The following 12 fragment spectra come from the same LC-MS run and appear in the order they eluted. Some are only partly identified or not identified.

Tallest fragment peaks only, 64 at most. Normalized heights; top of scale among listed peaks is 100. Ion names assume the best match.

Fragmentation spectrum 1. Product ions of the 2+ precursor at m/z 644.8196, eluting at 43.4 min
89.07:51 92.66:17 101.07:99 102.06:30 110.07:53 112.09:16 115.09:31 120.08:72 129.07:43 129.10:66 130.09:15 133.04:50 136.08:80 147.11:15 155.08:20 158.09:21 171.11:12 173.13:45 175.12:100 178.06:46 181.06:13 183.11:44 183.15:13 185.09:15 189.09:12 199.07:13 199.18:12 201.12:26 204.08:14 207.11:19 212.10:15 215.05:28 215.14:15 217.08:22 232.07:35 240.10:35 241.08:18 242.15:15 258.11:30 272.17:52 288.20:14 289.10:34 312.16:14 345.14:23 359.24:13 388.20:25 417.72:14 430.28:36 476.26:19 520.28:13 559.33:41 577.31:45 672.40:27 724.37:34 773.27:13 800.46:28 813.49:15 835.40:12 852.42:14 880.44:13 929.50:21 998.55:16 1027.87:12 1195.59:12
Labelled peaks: 175.12 (y1 +R) | 288.20 (y2 +L) | 359.24 (y3 +A) | 430.28 (y4 +A) | 559.33 (y5 +E) | 672.40 (y6 +I) | 800.46 (y7 +Q) | 929.50 (y8 +E) | 232.07 (b2 +AC(cam)) | 158.09 (y1-NH3) | 520.28 (y9-H2O 2+) | 204.08 (a2) | 101.07 (imm. Q) | 102.06 (imm. E) | 112.09 (imm. R-NH3) | 133.04 (imm. C(cam))
Peptide call: AC(cam)QEQIEAALR (99%)
Cleavages seen: 9 of 10
Order not shown by the fragments: A1-C2

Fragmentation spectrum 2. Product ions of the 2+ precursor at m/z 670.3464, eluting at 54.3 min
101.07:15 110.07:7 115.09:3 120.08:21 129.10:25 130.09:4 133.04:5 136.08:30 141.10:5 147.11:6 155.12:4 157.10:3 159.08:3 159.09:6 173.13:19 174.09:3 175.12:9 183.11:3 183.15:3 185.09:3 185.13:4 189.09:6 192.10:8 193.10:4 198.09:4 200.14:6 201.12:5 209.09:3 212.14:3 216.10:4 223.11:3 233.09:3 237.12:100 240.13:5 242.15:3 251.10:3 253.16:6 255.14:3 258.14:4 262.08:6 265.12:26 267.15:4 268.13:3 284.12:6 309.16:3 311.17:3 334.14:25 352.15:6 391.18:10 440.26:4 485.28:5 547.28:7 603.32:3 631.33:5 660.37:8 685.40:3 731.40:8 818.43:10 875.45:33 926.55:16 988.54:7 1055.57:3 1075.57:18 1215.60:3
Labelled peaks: 175.12 (y1 +R) | 988.54 (y9) | 1075.57 (y10 +S) | 265.12 (b2 +TY) | 352.15 (b3 +S) | 334.14 (b3-H2O) | 237.12 (a2) | 101.07 (imm. Q) | 136.08 (imm. Y)
Peptide call: TYSQIGIEATTR (85%)
Cleavages seen: 3 of 11
Order not shown by the fragments: T1-Y2, Q4-T11

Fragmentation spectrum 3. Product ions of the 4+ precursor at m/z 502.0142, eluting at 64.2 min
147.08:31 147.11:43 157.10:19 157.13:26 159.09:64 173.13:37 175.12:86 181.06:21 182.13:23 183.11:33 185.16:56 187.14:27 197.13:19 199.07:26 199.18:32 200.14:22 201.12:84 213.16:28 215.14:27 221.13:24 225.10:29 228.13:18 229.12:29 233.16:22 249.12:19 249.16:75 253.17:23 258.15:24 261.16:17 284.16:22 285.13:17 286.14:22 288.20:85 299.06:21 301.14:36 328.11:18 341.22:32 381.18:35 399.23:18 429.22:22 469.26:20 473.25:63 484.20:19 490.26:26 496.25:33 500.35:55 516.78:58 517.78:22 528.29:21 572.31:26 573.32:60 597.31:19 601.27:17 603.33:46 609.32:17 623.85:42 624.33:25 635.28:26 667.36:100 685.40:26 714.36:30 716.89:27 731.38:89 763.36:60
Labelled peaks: 175.12 (y1 +R) | 285.13 (y4 2+ +HC(cam)P) | 763.36 (y6 +PP) | 516.78 (y8 2+ +LR) | 573.32 (y9 2+ +L) | 623.85 (y10 2+ +T) | 667.36 (y11 2+ +S) | 716.89 (y12 2+ +V) | 328.11 (b3-H2O)
Peptide call: EDTVQVSTLLRPPHC(cam)PR (99%)
Cleavages seen: 8 of 16
Order not shown by the fragments: E1-Q5, L10-R11, H14-P16

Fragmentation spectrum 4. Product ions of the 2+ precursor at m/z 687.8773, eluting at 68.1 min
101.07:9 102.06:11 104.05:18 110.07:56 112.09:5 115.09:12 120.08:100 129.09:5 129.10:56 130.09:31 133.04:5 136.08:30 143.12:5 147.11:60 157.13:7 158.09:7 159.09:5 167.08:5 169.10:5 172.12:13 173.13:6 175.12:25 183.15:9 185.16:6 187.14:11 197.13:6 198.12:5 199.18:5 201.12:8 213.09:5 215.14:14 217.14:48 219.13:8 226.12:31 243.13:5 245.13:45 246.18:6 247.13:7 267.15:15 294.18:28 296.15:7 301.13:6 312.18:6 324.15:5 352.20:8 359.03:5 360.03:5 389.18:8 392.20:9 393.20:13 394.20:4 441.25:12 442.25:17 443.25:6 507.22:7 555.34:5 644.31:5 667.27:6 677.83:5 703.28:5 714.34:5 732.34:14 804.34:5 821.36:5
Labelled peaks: 147.11 (y1 +K) | 246.18 (y2 +V) | 215.14 (b2 +TL) | 352.20 (b3 +H) | 644.31 (b5 +YE) | 804.34 (b6 +C(cam)) | 129.10 (y1-H2O) | 130.09 (y1-NH3) | 197.13 (b2-H2O) | 187.14 (a2) | 102.06 (imm. E) | 110.07 (imm. H) | 133.04 (imm. C(cam)) | 136.08 (imm. Y)
Peptide call: TLHYEC(cam)IVLVK (99%)
Cleavages seen: 6 of 10
Order not shown by the fragments: T1-L2, Y4-E5, I7-L9

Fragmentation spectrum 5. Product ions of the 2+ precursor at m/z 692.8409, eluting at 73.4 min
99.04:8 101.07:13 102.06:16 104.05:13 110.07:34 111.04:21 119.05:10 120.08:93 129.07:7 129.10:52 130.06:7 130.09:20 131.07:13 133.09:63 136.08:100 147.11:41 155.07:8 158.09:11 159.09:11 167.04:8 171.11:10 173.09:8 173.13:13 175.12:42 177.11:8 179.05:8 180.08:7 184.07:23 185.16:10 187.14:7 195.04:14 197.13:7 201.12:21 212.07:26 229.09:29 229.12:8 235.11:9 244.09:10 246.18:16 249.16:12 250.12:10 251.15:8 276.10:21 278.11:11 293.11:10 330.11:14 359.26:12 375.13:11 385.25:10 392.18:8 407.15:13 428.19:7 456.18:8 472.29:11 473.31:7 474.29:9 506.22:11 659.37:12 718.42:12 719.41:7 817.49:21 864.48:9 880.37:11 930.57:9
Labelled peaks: 147.11 (y1 +K) | 246.18 (y2 +V) | 359.26 (y3 +I) | 474.29 (y4 +D) | 864.48 (y7 +NYI) | 229.09 (b2 +NN) | 129.10 (y1-H2O) | 130.09 (y1-NH3) | 212.07 (b2-NH3) | 375.13 (b3-NH3) | 392.18 (internal YID) | 407.15 (internal NYE) | 506.22 (internal NYID) | 102.06 (imm. E) | 136.08 (imm. Y)
Peptide call: NNYENYIDIVK (99%)
Cleavages seen: 6 of 10
Order not shown by the fragments: Y3-E4, N5-I7

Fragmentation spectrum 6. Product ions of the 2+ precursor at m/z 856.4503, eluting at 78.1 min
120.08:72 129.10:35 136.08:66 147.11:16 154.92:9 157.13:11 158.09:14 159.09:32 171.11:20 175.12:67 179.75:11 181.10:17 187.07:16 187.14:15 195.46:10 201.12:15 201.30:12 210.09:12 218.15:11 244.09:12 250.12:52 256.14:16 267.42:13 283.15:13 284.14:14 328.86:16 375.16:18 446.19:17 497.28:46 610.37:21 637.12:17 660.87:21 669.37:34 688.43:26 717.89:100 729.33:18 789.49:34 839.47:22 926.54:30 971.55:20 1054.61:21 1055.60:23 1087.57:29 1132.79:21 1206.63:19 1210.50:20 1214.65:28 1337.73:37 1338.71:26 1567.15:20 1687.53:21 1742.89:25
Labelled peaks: 175.12 (y1 +R) | 688.43 (y6) | 789.49 (y7 +T) | 926.54 (y8 +H) | 1054.61 (y9 +Q) | 1337.73 (y11 +PW) | 669.37 (y11 2+) | 717.89 (y12 2+ +P) | 375.16 (b3 +NYP) | 158.09 (y1-NH3) | 660.87 (y11-NH3 2+) | 250.12 (a2) | 201.12 (internal LS) | 256.14 (internal PW-CO) | 284.14 (internal PW) | 136.08 (imm. Y) | 159.09 (imm. W)
Peptide call: NYPPWQHTTLSVLR (99%)
Cleavages seen: 7 of 13
Order not shown by the fragments: N1-Y2, P4-W5, T9-L13

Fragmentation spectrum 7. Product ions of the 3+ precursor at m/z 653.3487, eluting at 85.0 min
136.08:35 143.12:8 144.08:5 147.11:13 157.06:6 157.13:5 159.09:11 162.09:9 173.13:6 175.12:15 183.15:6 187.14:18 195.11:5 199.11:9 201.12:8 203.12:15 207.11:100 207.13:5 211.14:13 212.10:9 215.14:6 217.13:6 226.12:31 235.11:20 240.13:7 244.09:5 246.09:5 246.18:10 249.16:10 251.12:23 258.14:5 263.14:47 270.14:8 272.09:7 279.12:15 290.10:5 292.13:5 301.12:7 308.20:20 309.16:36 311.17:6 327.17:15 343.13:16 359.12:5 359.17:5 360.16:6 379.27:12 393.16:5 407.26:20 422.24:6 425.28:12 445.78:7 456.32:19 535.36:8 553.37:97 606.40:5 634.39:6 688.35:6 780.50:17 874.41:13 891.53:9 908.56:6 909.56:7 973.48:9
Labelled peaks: 147.11 (y1 +K) | 246.18 (y2 +V) | 456.32 (y4 +PL) | 553.37 (y5 +P) | 780.50 (y8 +GGL) | 908.56 (y9 +Q) | 235.11 (b2 +SF) | 891.53 (y9-NH3) | 207.11 (a2) | 272.09 (internal SDS-H2O) | 290.10 (internal SDS) | 308.20 (internal LPP) | 309.16 (internal PQT-H2O) | 327.17 (internal PQT) | 407.26 (internal PPLV) | 909.56 (y9 isotope)
Peptide call: SFSDSSPQTIQGGLPPLVK (90%)
Cleavages seen: 7 of 18
Order not shown by the fragments: S1-F2, S3-I10, G12-L14, P16-L17

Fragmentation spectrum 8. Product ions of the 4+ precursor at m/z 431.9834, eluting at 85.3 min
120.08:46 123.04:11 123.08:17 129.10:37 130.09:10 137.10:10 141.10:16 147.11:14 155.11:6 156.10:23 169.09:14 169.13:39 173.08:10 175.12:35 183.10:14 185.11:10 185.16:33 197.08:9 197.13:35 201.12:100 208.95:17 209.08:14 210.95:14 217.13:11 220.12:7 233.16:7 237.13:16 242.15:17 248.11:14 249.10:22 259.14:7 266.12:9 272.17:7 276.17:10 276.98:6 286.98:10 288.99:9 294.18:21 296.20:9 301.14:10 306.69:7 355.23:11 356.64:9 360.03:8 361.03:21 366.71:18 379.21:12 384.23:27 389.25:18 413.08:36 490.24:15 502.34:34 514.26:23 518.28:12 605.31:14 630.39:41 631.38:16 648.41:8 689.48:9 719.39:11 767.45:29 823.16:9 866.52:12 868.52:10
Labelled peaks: 147.11 (y1 +K) | 294.18 (y2 +F) | 518.28 (y4 +SH) | 266.12 (b2 +QH) | 379.21 (b3 +L) | 605.31 (b5 +EP) | 129.10 (y1-H2O) | 130.09 (y1-NH3) | 248.11 (b2-H2O) | 249.10 (b2-NH3) | 490.24 (b4-H2O) | 120.08 (imm. F)
Peptide call: QHLEPFVGVLSSHFK (90%)
Cleavages seen: 6 of 14
Order not shown by the fragments: Q1-H2, E4-P5, F6-S11, S12-H13
Probably mixed in: DIPVVHQLLTR [z=3] - 175.12 (y1) | 276.17 (y2) | 389.25 (y3) | 502.34 (y4) | 630.39 (y5) | 767.45 (y6) | 866.52 (y7)

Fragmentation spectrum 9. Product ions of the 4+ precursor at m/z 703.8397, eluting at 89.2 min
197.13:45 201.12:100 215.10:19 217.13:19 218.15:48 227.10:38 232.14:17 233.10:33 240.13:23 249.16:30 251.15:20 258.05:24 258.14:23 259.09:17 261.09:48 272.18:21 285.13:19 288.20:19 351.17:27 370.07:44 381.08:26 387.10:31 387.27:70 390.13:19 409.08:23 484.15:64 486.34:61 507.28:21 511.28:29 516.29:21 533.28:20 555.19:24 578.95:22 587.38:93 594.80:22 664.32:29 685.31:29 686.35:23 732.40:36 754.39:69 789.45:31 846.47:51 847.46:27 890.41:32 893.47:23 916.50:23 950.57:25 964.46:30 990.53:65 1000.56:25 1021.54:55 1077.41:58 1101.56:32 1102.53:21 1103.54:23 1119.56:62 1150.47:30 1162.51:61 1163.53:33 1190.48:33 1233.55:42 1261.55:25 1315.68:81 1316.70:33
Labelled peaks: 288.20 (y2 +IR) | 387.27 (y3 +V) | 486.34 (y4 +V) | 587.38 (y5 +T) | 789.45 (y7 +SD) | 846.47 (y8 +G) | 990.53 (y10 +GS) | 1119.56 (y11 +E) | 1315.68 (y13 +PV) | 201.12 (b2 +SI) | 1101.56 (y11-H2O) | 1102.53 (y11-NH3) | 1103.54 (y21-NH3 2+) | 351.17 (internal GGVH) | 390.13 (internal MEE)
Peptide call: SIMEEC(cam)GGVHIHFPVEGSGSDTVVIR (90%)
Cleavages seen: 10 of 25
Order not shown by the fragments: S1-I2, M3-F13, P14-V15, G17-S18, S20-D21, I25-R26

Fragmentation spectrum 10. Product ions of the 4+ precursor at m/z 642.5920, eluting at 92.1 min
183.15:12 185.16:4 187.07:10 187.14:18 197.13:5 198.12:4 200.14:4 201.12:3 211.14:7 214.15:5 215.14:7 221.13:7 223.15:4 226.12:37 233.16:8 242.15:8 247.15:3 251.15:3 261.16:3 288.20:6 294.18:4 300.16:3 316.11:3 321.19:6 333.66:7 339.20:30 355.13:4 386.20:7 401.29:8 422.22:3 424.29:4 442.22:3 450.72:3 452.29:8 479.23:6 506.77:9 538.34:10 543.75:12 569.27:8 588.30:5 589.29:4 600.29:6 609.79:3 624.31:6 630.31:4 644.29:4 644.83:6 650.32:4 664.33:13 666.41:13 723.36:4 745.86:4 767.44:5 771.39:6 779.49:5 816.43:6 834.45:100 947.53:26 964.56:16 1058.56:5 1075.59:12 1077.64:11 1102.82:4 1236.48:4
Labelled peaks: 288.20 (y2 +LR) | 401.29 (y3 +I) | 538.34 (y4 +H) | 666.41 (y5 +Q) | 779.49 (y6 +I) | 964.56 (y8 +GQ) | 1077.64 (y9 +L) | 187.07 (b2 +DA) | 316.11 (b3 +E) | 569.27 (b5 +PR) | 333.66 (b6 2+ +P) | 450.72 (b8 2+ +PH) | 479.23 (b9 2+ +G) | 543.75 (b10 2+ +E) | 600.29 (b11 2+ +L) | 664.33 (b12 2+ +Q) | 745.86 (b13 2+ +Y) | 947.53 (y8-NH3) | 300.16 (internal GEL)
Peptide call: DAEPRPPHGELQYLGQIQHILR (99%)
Cleavages seen: 16 of 21
Order not shown by the fragments: D1-A2, P4-R5, P7-H8, G15-Q16, L21-R22

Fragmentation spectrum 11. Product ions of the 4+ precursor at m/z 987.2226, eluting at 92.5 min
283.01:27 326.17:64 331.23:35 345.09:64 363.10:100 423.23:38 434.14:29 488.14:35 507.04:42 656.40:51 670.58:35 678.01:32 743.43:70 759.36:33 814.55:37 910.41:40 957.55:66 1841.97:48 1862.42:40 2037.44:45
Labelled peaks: 331.23 (y3 +LAK) | 656.40 (y6 +PLD) | 743.43 (y7 +S) | 957.55 (y9 +TI) | 1841.97 (y17) | 363.10 (b3 +C(cam)SD) | 434.14 (b4 +A) | 345.09 (b3-H2O) | 326.17 (internal PLD)
Peptide call: C(cam)SDAAGYPHATHDLEGPPLDAYSIQGQHTISPLDLAK (60%)

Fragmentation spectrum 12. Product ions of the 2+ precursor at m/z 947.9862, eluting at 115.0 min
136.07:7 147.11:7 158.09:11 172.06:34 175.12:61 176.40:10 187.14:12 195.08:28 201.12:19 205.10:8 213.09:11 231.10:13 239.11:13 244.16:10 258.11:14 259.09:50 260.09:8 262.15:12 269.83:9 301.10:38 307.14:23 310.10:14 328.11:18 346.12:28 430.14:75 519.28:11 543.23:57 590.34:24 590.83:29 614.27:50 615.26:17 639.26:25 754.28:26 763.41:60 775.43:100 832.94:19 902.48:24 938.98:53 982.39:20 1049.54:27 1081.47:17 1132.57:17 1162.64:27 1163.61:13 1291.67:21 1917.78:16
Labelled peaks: 175.12 (y1 +R) | 262.15 (y2 +S) | 519.28 (y5 +GSI) | 763.41 (y7 +PF) | 590.34 (y10 2+ +LFR) | 775.43 (y13 2+ +LQE) | 832.94 (y14 2+ +D) | 231.10 (b2 +ET) | 346.12 (b3 +D) | 1132.57 (b9) | 158.09 (y1-NH3) | 902.48 (y8-NH3) | 1049.54 (y9-NH3) | 1162.64 (y10-NH3) | 1291.67 (y11-NH3) | 213.09 (b2-H2O) | 328.11 (b3-H2O) | 938.98 (p-H2O 2+) | 201.12 (internal SI) | 258.11 (internal QE) | 590.83 (y10 2+ isotope)
Peptide call: ETDLQELFRPFGSISR (90%)
Cleavages seen: 7 of 15
Order not shown by the fragments: E1-T2, L4-E6, L7-R9, P10-F11, G12-I14

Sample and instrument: The sample originates from Homo sapiens. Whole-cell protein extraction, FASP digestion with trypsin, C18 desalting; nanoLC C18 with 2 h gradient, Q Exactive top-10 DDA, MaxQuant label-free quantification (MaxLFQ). Digestion protease: trypsin. Acquisition: HCD on Q Exactive.